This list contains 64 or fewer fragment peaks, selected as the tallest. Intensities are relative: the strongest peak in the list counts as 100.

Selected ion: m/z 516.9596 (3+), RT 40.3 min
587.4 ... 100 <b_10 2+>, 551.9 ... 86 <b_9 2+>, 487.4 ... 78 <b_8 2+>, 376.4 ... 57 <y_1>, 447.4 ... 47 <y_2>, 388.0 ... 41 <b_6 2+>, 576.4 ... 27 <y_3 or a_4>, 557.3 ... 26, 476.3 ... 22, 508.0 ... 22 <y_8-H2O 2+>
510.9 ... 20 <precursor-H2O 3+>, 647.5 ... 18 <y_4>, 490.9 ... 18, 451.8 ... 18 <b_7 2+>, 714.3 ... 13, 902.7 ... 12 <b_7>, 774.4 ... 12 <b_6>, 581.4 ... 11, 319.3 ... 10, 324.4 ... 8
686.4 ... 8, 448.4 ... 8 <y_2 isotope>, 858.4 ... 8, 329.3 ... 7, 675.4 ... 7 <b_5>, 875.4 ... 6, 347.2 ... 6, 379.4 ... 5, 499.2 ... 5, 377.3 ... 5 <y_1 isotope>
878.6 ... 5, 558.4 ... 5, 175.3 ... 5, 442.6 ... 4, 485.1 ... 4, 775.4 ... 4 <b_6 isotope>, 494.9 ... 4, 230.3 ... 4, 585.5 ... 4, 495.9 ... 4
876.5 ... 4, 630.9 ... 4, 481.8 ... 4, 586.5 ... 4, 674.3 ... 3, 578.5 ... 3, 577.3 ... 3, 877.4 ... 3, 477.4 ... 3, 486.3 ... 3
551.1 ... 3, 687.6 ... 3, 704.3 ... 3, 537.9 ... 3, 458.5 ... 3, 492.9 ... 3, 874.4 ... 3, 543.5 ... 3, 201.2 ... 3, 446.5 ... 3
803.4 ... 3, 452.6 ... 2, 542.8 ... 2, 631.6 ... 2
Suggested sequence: [+229.1629]-TEGSAVQAEAK[+229.1629] (firm, 99%)
Calculated mass: 1547.8561 Da
Precursor mass error: +0.6 ppm
Bond coverage: 6 of 10
From protein: Arf-GAP with GTPase, ANK repeat and PH domain-containing protein 2 (Agap2, Q3UHD9)
Residues: 838-848
Organism: Mus musculus
Observed mass: 1547.857 Da
Stretches of unproven order: T1-A5

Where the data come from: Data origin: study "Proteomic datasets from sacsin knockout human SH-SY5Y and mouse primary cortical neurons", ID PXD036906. Source species: Mus musculus. The digest was prepared with trypsin. Fragmentation | CID. Expect fragment mass errors of up to 0.5 m/z.